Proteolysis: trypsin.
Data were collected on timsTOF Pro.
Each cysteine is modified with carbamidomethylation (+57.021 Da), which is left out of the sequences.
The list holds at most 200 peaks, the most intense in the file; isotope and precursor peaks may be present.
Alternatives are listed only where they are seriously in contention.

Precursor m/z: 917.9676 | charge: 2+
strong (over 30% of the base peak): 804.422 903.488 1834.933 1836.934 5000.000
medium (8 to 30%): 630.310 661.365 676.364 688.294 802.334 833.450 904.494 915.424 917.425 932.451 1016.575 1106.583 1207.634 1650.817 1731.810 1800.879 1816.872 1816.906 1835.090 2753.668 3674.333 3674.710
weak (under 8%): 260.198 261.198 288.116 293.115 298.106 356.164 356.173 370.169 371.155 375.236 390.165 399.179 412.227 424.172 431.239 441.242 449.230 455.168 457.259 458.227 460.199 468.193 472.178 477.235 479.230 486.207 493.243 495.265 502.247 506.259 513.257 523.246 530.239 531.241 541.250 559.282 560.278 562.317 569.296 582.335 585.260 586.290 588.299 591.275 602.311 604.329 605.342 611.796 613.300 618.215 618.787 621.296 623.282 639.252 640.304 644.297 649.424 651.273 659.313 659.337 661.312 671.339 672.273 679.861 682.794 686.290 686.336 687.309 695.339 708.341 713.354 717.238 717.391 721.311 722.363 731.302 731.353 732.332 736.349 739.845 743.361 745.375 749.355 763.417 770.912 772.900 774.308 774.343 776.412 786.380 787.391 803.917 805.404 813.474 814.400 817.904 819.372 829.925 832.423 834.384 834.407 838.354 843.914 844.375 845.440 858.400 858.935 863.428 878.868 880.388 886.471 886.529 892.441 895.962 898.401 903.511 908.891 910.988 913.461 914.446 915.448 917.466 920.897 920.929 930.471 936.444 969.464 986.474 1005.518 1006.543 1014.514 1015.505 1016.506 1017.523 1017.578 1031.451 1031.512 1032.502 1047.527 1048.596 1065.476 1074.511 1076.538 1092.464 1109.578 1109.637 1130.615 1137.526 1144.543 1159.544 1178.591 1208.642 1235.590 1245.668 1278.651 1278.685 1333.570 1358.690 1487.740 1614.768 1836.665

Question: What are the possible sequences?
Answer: LAYENNNIVQNSNTIK (prob. 99%)

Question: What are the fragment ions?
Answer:
m/z 260.198: y2
m/z 472.178: int ENNN
m/z 477.235: b4
m/z 562.317: y5
m/z 591.275: b5
m/z 659.337: y6-NH3
m/z 671.339: y12-NH3 2+
m/z 676.364: y6
m/z 679.861: y12 2+
m/z 687.309: b6-H2O
m/z 688.294: b6-NH3
m/z 787.391: y7-NH3
m/z 802.334: b7-NH3
m/z 804.422: y7
m/z 819.372: b7
m/z 886.471: y8-NH3
m/z 903.488: y8
m/z 904.494: y8 isotope
m/z 914.446: b8-H2O
m/z 915.424: b8-NH3
m/z 915.448: b8-H2O isotope
m/z 932.451: b8
m/z 1016.575: y9
m/z 1017.578: y9 isotope
m/z 1031.512: b9
m/z 1130.615: y10
m/z 1358.690: y12
m/z 1487.740: y13
m/z 1650.817: y14
m/z 1834.933: parent

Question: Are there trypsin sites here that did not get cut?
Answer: None were missed.